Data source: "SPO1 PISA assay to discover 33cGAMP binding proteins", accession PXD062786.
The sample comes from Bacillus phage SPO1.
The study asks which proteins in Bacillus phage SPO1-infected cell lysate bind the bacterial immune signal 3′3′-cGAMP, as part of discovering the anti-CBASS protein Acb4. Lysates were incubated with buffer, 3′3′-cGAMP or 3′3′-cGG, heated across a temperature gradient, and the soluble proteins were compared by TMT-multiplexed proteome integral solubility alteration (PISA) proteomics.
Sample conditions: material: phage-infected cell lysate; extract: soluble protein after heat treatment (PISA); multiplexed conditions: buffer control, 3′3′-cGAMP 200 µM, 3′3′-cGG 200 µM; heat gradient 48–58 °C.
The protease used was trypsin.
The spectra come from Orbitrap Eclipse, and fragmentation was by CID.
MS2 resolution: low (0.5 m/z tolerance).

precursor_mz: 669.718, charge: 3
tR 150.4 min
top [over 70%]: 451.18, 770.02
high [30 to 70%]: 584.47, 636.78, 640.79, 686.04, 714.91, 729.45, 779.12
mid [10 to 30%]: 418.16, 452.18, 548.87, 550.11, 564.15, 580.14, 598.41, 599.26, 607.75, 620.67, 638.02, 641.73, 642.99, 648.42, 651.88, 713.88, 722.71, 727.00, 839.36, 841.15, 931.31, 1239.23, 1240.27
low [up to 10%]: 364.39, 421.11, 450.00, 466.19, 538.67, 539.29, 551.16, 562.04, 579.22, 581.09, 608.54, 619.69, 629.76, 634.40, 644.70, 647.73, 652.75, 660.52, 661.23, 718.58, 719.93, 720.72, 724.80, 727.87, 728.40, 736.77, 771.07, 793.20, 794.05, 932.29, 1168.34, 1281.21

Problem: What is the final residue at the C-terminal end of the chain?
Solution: Lysine, K.

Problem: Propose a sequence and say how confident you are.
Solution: (tmtpro)-LPQPVQEAIM(ox)EK(tmtpro)
Match confidence: secure

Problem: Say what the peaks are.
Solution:
451.18 y1
580.14 y2
727.00 y3
1168.34 y7
634.40 y8^2+
418.16 b1
642.99 b3
839.36 b5
548.87 b7^2+
640.79 b9^2+
779.12 b11^2+
562.04 y2-H2O
770.02 b11-H2O^2+
584.47 y7^2+ or b8^2+
452.18 y1 13C
581.09 y2 13C
727.87 y3 13C

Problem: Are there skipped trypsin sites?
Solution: Missed sites: 0.